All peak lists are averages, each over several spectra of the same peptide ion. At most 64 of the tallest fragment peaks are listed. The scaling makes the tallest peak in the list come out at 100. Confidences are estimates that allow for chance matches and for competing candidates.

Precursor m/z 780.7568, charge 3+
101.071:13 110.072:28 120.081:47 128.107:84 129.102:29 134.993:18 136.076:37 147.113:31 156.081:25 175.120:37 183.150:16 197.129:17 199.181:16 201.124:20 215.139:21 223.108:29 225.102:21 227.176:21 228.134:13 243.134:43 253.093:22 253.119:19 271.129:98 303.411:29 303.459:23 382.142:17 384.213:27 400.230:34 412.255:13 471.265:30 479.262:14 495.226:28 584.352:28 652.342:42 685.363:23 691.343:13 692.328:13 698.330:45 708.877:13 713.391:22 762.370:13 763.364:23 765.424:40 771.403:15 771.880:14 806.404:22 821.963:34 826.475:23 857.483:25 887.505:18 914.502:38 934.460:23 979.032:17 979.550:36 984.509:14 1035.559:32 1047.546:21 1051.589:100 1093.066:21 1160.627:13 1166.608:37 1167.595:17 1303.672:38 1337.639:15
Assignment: (ac)-LDLENAILIHDPQLELAPQR (0.99)
Matched intensity: 63%; Cleavages seen: 17 of 19; Order not fixed by the main ion series: P12-Q13, P18-Q19
Peaks accounted for: 175.120 = y(1) | 400.230 = y(3) | 471.265 = y(4) | 584.352 = y(5) | 713.391 = y(6) | 826.475 = y(7) | 1051.589 = y(9) | 1166.608 = y(10) | 1303.672 = y(11) | 652.342 = y(11)++ | 708.877 = y(12)++ | 765.424 = y(13)++ | 821.963 = y(14)++ | 857.483 = y(15)++ | 914.502 = y(16)++ | 979.032 = y(17)++ | 1035.559 = y(18)++ | 1093.066 = y(19)++ | 271.129 = b(2) | 384.213 = b(3) | 698.330 = b(6) | 253.119 = b(2)-H2O | 685.363 = b(12)-NH3++ | 128.107 = a(1) | 243.134 = a(2) | 199.181 = int(IL-CO) | 225.102 = int(HD-CO) | 227.176 = int(IL) | 253.093 = int(HD) | 412.255 = int(NAIL) | 479.262 = int(LIHD) | 101.071 = Imm-Q | 110.072 = Imm-H | 1167.595 = y(10) M+1

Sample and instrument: The biological material was derived from Escherichia coli. Tandem mass spectra were obtained by HCD.